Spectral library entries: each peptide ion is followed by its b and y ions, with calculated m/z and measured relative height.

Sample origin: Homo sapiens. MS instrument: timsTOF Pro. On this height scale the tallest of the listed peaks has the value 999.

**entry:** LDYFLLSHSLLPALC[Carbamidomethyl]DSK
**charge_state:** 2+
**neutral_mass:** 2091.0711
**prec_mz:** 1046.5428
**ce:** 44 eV
* 392.182;536 "b3"
* 509.202;692 "y4"
* 622.286;692 "y5"
* 652.334;679 "b5"
* 765.418;170 "b6"
* 790.376;999 "y7"
* 903.460;385 "y8"
* 989.509;255 "b8"
* 1076.541;640 "b9"
* 1103.577;366 "y10"
* 1327.667;281 "y12"

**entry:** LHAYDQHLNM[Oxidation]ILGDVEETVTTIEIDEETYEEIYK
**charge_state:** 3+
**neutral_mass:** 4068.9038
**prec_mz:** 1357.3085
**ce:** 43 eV
* 552.303;999 "y4"
* 681.345;574 "y5"
* 868.925;797 "b15^2+"
* 1098.026;670 "b19^2+"
* 1199.073;744 "b21^2+"
* 1563.235;776 "b27^2+"

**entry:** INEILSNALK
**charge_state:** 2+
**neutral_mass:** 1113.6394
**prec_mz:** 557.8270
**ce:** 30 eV
* 228.134;226 "b2"
* 331.234;236 "y3"
* 357.177;335 "b3"
* 445.277;208 "y4"
* 470.261;219 "b4"
* 532.309;558 "y5"
* 583.345;88 "b5"
* 645.393;999 "y6"
* 670.377;187 "b6"
* 758.477;459 "y7"
* 855.457;293 "b8"
* 887.520;498 "y8"
* 1001.563;762 "y9"

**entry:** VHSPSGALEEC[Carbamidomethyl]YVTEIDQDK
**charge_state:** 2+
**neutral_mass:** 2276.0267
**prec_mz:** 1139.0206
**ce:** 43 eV
* 324.167;619 "b3"
* 390.198;346 "y3"
* 505.225;420 "y4"
* 508.251;380 "b5"
* 565.273;453 "b6"
* 618.309;380 "y5"
* 636.310;80 "b7"
* 749.394;999 "b8"